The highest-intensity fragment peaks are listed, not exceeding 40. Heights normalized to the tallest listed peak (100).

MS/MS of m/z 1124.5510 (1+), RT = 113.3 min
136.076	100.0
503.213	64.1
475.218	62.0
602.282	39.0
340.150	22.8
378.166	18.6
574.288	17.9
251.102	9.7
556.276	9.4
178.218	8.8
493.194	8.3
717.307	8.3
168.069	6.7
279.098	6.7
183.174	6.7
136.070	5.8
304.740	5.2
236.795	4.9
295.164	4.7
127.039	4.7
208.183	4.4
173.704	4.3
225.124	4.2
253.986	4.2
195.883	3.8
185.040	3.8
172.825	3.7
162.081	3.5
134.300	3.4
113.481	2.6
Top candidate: [Gln->pyro-Glu]-QLDYVDLYL (0.50); or [Gln->pyro-Glu]-QLDYVDLYI (0.50)
The I/L forms fit the peaks equally well.
Neutral mass: 1123.544 Da
What each peak is, taking the likeliest candidate: 136.076 -> Y immonium; 225.124 -> b2; 251.102 -> int DY-CO; 279.098 -> int DY; 295.164 -> y2; 340.150 -> b3; 378.166 -> int DYV; 475.218 -> a4; 493.194 -> int DYVD; 503.213 -> b4; 574.288 -> a5; 602.282 -> b5; 717.307 -> b6

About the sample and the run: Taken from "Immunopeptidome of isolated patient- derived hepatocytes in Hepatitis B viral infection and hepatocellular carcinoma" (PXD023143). organism=Homo sapiens. Recorded for this sample: extract: HLA-I bound peptides (immunoprecipitation). Measurement was carried out with no protease digestion. Recorded with HCD fragmentation (instrument: Orbitrap Fusion Lumos).